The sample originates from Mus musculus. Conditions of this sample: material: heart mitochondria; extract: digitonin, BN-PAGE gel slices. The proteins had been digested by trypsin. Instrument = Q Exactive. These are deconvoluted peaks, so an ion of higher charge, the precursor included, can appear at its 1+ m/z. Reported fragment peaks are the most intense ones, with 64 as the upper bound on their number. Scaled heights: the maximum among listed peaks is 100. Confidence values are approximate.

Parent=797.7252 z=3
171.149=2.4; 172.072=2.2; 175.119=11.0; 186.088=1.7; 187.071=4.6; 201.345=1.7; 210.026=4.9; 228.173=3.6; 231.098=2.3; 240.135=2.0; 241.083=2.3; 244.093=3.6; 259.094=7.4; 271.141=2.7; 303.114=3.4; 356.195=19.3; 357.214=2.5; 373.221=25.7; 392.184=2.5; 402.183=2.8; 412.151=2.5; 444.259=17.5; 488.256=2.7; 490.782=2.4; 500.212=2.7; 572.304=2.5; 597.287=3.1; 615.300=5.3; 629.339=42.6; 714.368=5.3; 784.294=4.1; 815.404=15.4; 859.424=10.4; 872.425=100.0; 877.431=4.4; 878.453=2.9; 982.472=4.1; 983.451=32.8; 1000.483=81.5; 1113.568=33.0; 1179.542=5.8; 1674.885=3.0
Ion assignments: 175.119 (y1 +R) | 373.221 (y3 +PT) | 444.259 (y4 +A) | 629.339 (y6 +GQ) | 815.404 (y8 +GE) | 872.425 (y9 +G) | 1000.483 (y10 +Q) | 1113.568 (y11 +I) | 259.094 (b2 +EE) | 615.300 (b5 +VKE) | 714.368 (b6 +V) | 877.431 (b7 +Y) | 1179.542 (b10 +MGN) | 356.195 (y3-NH3) | 982.472 (y10-H2O) | 983.451 (y10-NH3) | 241.083 (b2-H2O) | 597.287 (b5-H2O) | 859.424 (b7-H2O) | 231.098 (a2) | 172.072 (int(GN)) | 186.088 (int(QG)) | 187.071 (int(GE)) | 228.173 (int(VK)) | 244.093 (int(GGE)) | 271.141 (int(GNV)) | 303.114 (int(MGN)) | 357.214 (int(EVK)) | 392.184 (int(EVY)) | 402.183 (int(MGNV))
Peptide call: EEVKEVYMGNVIQGGEGQAPTR
Confidence: 0.99
Mods: none
Elemental formula: C101H163N29O36S
Intensity explained: 93%
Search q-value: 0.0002
Protein: Acetyl-CoA acetyltransferase, mitochondrial (Acat1, Q8QZT1)
Protein positions: 81-102
Organism: Mus musculus
Precursor neutral mass: 2390.154 Da
Residues whose order the peaks leave open: V3-E5, M8-N10, G15-E16, G17-Q18, P20-T21